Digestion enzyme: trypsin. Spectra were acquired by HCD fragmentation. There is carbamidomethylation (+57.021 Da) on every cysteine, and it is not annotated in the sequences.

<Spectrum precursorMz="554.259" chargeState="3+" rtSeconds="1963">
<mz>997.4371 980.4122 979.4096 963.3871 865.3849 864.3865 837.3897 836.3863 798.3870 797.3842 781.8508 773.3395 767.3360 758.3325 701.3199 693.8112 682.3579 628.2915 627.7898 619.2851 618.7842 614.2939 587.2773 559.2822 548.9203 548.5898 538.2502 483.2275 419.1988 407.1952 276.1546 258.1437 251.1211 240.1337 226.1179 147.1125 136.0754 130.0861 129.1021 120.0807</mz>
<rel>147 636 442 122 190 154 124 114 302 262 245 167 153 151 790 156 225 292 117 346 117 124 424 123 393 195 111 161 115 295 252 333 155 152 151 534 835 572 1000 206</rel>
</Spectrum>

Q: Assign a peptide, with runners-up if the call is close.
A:
1. VDRSENYDKFMEK (very high)

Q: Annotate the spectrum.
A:
120.0807 Imm-F
129.1021 y1-H2O
130.0861 y1-NH3
136.0754 Imm-Y
147.1125 y1
258.1437 y2-H2O
276.1546 y2
407.1952 y3
559.2822 a5
587.2773 b5
618.7842 b10-H2O++
627.7898 b10++
682.3579 y5
701.3199 b6
797.3842 y6
836.3863 a7
864.3865 b7
979.4096 b8

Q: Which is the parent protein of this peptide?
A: Fatty acid-binding protein, intestinal (FABP2, P12104), residues 9 to 21.